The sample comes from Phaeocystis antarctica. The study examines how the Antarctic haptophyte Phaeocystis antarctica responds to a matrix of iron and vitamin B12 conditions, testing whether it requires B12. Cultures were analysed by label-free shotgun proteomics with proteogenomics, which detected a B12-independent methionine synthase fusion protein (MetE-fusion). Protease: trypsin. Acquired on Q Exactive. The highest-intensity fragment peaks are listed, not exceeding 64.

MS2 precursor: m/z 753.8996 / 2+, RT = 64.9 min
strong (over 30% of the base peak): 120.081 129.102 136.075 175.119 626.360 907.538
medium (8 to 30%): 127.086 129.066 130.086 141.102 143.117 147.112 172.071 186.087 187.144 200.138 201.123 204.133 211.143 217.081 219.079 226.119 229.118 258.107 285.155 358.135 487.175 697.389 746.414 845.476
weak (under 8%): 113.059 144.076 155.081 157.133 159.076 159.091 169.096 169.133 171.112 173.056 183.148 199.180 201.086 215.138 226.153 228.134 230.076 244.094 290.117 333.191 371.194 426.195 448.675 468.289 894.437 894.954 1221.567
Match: DGGQELPIAPPGLSR
Conf.: 0.99
PTMs: none
Mass error: +0.6 ppm
Bonds covered: 8 of 14
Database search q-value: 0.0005
Marked peaks: y9 at 907.54, y6 at 626.36, y1 at 175.12, y7 at 697.39, b5 at 487.18, b4 at 358.14, int(QEL) at 371.19, b2 at 173.06, b3 at 230.08